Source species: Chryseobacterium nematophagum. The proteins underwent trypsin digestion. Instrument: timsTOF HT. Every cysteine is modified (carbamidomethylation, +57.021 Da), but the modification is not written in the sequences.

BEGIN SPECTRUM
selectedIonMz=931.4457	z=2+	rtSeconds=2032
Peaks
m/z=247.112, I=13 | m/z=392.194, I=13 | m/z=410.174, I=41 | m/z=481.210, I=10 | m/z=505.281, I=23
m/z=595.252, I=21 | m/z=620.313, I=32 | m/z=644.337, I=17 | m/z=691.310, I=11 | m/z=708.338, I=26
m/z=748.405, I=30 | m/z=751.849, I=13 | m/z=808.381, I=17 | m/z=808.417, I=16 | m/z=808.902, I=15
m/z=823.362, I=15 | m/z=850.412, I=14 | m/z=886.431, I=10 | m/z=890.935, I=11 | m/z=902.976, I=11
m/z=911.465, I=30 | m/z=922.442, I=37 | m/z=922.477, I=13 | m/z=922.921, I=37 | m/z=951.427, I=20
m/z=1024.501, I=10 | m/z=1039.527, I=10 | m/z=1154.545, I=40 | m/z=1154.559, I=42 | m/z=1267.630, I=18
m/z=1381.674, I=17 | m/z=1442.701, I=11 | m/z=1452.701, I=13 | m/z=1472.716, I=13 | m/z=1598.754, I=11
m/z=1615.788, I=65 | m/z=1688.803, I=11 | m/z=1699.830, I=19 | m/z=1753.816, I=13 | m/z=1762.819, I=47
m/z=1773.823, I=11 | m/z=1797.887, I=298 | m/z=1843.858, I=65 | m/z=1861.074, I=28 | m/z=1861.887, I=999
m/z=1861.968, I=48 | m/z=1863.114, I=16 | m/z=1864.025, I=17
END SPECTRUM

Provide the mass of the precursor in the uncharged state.
1860.877 Da = 2 × (m/z − 1.00728).

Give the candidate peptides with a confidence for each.
VM[Oxidation]YANIDQYKDLNMK
Est. probability: 0.99

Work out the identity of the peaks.
1861.89: p, 1615.79: y13, 1762.82: y14, 410.17: b3, 1154.55: y9, 922.44: p-H2O++, 922.92: p-NH3++, 620.31: y5, 911.47: y7, 748.41: y6, 708.34: b6, 505.28: y4, 595.25: b5, 951.43: b8, 1267.63: y10, 1381.67: y11, 644.34: b6-CH4SO, 808.38: y13++, 823.36: b7, 392.19: y3, 247.11: b2, 1452.70: y12, 1598.75: y13-NH3, 691.31: b6-NH3, 1039.53: y8, 481.21: b4

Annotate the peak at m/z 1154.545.
m/z 1154.545 is y9: the last 9 residues (DQYKDLNMK), charge 1+.

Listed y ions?
y3, y4, y5, y6, y7, y8, y9, y10, y11, y12, y13 and y14.

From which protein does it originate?
Phospholipase (D1631_12635, A0A3M7TGS0), residues 159 to 173 (other genes whose proteins hold it: 1).